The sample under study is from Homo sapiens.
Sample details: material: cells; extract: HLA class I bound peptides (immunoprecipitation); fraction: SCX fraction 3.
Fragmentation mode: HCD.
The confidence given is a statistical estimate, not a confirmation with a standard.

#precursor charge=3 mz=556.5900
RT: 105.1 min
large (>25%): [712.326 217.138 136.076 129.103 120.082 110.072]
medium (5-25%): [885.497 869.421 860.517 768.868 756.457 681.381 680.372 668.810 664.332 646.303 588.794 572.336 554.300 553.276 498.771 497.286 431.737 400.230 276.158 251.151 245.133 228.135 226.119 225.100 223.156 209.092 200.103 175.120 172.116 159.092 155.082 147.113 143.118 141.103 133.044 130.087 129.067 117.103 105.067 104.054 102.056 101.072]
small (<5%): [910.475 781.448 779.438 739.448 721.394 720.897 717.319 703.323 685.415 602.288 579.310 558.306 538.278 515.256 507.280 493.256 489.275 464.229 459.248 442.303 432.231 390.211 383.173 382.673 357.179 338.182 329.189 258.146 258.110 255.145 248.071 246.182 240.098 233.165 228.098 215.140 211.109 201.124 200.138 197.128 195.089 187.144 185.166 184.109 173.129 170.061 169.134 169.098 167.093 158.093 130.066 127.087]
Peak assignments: y1 +R 175.12, y4 +TGM 464.23, y7²⁺ +RLQ[Deamidated] 431.74, y10²⁺ +GAD 553.28, y11²⁺ +A 588.79, y12²⁺ +C[Carbamidomethyl] 668.81, y13²⁺ +S 712.33, y14²⁺ +L 768.87, b2 +ML 245.13, y1-NH3 158.09, y13-H2O²⁺ 703.32, a2 217.14, AGA internal 200.10, imm M 104.05, imm C(cam) 133.04
Sequences that fit:
1. MLSC[Carbamidomethyl]AGADRLQ[Deamidated]TGMR 0.90
Modified residues: carbamidomethylation on C4 and deamidation on Q11 | Formula: C65H114N22O23S3 | Intensity explained: 36% | Observed mass: 1666.748 Da